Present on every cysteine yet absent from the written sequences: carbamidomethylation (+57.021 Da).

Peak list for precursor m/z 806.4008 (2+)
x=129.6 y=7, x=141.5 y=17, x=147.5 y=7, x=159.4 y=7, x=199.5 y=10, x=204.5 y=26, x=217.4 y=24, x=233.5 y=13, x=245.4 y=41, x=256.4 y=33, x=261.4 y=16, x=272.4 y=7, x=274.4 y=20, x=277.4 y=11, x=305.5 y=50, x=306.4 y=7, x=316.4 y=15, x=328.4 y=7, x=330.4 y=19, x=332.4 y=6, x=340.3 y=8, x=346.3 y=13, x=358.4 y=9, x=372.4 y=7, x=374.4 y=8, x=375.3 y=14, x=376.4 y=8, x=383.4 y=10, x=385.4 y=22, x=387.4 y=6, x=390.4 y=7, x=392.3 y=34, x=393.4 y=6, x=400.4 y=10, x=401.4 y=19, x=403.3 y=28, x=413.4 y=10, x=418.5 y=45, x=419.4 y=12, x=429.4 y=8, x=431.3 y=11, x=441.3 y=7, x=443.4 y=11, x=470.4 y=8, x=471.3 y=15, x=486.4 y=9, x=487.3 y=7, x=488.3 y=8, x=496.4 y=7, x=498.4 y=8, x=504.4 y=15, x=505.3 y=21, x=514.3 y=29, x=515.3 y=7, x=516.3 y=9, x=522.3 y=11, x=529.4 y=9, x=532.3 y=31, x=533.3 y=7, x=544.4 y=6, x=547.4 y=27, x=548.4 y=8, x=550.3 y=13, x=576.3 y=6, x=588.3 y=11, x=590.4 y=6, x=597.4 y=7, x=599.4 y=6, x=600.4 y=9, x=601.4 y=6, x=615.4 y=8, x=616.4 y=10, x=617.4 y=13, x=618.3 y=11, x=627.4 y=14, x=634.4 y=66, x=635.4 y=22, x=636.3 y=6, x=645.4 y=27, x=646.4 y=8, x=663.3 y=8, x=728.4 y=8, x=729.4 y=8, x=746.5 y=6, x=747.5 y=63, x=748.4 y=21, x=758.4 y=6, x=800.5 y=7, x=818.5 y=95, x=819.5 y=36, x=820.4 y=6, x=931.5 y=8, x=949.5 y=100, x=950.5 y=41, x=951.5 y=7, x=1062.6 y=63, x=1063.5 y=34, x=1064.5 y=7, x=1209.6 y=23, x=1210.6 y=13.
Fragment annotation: 305.5 [y3 +TGK], 418.5 [y4 +L], 547.4 [y5 +E], 634.4 [y6 +S], 747.5 [y7 +L], 374.4 [y7²⁺], 818.5 [y8 +A], 949.5 [y9 +M], 1062.6 [y10 +L], 1209.6 [y11 +F], 274.4 [b3 +GTD], 403.3 [b4 +E], 550.3 [b5 +F], 663.3 [b6 +L], 529.4 [y5-H2O], 616.4 [y6-H2O], 617.4 [y6-NH3], 729.4 [y7-H2O], 800.5 [y8-H2O], 931.5 [y9-H2O], 645.4 [b6-H2O], 375.3 [a4], 522.3 [a5], 419.4 [y4 13C], 548.4 [y5 13C], 646.4 [b6-H2O 13C], 748.4 [y7 13C], 819.5 [y8 13C], 950.5 [y9 13C], 1063.5 [y10 13C], 1210.6 [y11 13C]
Putative peptide: GTDEFLMALSELTGK (near certain)
Modified residues: none
Elemental formula: C70H114N16O25S
Intensity explained: 52%
Protein match: Nitrogenase molybdenum-iron protein beta chain (nifK, O84930)
Residues: 319-333
Organism: Trichodesmium erythraeum
Observed mass: 1610.787 Da

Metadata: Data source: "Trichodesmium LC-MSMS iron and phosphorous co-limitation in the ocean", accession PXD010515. Organism of origin: Trichodesmium erythraeum IMS101. Sample details: strain: IMS101. Digestion: trypsin. Which instrument? Orbitrap Fusion. MS2 resolution: low (0.5 m/z tolerance).